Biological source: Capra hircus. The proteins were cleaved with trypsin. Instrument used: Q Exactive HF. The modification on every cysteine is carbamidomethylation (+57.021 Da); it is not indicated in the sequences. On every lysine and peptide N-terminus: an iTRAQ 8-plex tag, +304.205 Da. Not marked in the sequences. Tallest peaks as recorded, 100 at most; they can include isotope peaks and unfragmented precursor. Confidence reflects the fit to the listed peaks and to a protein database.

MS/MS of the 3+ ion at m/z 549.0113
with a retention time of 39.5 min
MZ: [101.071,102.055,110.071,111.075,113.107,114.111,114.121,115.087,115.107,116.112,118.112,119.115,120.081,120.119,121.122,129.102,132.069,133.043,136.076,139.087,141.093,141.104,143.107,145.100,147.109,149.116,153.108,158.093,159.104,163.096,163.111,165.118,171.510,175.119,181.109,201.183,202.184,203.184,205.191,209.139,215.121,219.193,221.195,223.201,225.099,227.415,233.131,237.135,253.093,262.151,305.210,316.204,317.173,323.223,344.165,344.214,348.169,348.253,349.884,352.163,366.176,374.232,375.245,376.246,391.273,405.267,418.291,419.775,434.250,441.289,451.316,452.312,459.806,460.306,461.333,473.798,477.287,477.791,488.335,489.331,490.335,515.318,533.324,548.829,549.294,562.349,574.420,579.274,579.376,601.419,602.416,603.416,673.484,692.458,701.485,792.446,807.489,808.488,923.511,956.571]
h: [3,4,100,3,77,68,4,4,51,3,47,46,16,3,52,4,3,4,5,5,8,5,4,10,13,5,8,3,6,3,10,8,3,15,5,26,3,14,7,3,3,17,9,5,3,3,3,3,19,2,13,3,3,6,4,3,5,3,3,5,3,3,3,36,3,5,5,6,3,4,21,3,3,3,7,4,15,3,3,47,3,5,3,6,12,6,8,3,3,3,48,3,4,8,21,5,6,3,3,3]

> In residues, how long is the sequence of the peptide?
9 residues.

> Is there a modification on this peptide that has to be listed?
Nope.

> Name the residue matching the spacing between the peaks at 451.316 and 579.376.
A residue mass of 128.059, that of glutamine (Q), matches the observed gap of 128.060.

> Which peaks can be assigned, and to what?
451.316 = y1; 579.376 = y2; 692.458 = y3; 807.489 = y4; 376.246 = b1; 489.331 = b2; 602.416 = b3; 701.485 = b4; 419.775 = b5++; 477.287 = b6++; 562.349 = y2-NH3; 348.253 = a1; 461.333 = a2; 574.420 = a3; 673.484 = a4; 209.139 = int VH-CO; 225.099 = int HD-CO; 237.135 = int VH; 253.093 = int HD; 352.163 = int VHD; 366.176 = int HDL; 101.071 = imm Q; 110.071 = imm H; 305.210 = cleaved tag; 113.107 = reporter; 114.111 = reporter; 114.121 = reporter; 115.107 = reporter; 116.112 = reporter; 118.112 = reporter; 119.115 = reporter; 120.119 = reporter; 121.122 = reporter; 111.075 = imm H M+1; 477.791 = b6++ M+1; 490.335 = b2 M+1; 603.416 = b3 M+1; 808.488 = y4 M+1

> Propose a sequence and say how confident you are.
ALLVHDLQK [99%]